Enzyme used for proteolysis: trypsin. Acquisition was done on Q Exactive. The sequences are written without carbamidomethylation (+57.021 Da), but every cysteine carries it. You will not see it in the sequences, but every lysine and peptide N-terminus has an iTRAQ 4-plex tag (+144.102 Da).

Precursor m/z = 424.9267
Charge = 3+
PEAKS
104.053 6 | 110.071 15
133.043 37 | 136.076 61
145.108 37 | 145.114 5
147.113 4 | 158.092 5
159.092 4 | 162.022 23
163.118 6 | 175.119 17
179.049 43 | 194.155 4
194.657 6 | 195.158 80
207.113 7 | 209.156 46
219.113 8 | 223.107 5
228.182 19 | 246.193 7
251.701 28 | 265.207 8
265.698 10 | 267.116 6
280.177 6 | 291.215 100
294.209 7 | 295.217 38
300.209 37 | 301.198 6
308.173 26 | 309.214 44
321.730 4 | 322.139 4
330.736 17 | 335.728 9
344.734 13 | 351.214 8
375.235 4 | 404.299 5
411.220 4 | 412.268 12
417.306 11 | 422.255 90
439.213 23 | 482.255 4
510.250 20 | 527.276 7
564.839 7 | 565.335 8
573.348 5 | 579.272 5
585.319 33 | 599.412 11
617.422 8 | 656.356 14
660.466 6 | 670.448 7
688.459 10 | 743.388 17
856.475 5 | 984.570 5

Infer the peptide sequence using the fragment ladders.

The precursor's neutral mass is 1271.758 Da, given m/z 424.9267 and charge 3+.

The y series goes from the C-terminus, and its starting value is water plus a proton (19.018):
y1 291.215: +272.197 = K(+144.10)
y2 422.255: +131.040 = M
y3 585.319: +163.064 = Y
y4 656.356: +71.037 = A
y5 743.388: +87.032 = S
y6 856.475: +113.087 = L/I
Step from the final y ion to the whole peptide (MH+): 416.29 = K(+144.10) with the terminal +144.10

In the b series, reading runs from the N-terminus and begins at a proton (1.007):
b1 417.306: +416.299 = K(+144.10) with the terminal +144.10
b3 617.422: +200.116 = tentatively L/I + S, or T + V, order unknown
b4 688.459: +71.037 = A
End of the b ladder to MH+ - H2O: 566.30 = residues left unassigned

Record: peptide KISAYMK, matched; mass 1271.764 Da, calculated. The mass differences alone cannot distinguish L from I.

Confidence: near certain
Annotated peaks: 104.053 [imm M], 136.076 [imm Y], 145.108 [tag ion], 209.156 [b1(2+)], 265.698 [b2(2+)], 291.215 [y1], 300.209 [b3-H2O(2+)], 309.214 [b3(2+)], 322.139 [int. SAY], 335.728 [b4-H2O(2+)], 344.734 [b4(2+)], 417.306 [b1], 422.255 [y2], 585.319 [y3], 599.412 [b3-H2O], 617.422 [b3], 656.356 [y4], 660.466 [a4], 670.448 [b4-H2O], 688.459 [b4], 743.388 [y5], 856.475 [y6]